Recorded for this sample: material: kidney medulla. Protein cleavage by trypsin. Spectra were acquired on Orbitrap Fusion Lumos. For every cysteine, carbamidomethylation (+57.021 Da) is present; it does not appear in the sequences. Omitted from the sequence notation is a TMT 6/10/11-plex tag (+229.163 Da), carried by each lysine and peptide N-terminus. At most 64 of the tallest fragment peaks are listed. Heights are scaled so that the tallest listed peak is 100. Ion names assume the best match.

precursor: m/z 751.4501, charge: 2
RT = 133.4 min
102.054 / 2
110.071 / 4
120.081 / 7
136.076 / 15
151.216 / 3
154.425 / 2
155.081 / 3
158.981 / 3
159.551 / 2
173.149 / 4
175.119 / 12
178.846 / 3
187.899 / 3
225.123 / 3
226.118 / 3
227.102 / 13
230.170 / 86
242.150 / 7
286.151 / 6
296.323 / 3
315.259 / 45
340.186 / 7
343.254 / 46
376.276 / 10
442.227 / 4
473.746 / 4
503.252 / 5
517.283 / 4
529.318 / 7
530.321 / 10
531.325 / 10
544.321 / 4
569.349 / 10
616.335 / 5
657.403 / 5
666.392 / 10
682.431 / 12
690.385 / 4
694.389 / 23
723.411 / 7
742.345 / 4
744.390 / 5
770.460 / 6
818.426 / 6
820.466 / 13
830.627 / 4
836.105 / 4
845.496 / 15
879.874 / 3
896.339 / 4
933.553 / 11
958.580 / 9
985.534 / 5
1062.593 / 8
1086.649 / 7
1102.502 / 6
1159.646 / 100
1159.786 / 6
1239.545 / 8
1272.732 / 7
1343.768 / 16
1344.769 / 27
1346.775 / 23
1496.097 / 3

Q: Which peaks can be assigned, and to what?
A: 175.119 y1, 544.321 y4, 657.403 y5, 820.466 y6, 933.553 y7, 1062.593 y8, 1159.646 y9, 343.254 b1, 569.349 b3, 682.431 b4, 845.496 b5, 958.580 b6, 1086.649 b7, 286.151 y2-NH3, 315.259 a1, 227.102 internal PE, 242.150 internal LQ, 340.186 internal PEI, 503.252 internal PEIY, 616.335 internal PEIYL, 744.390 internal PEIYLQ, 102.054 imm. E, 136.076 imm. Y, 230.170 whole tag

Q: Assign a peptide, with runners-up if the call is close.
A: LPEIYLQLQR (confidence 99%)

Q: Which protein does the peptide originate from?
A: EH domain containing 4 (EHD4, A0ABI7XMM9), residues 367 to 376.

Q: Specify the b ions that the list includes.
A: b1, b3, b4, b5, b6 and b7.

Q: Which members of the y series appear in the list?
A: y1, y4, y5, y6, y7, y8 and y9.

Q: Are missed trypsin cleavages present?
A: No site was missed.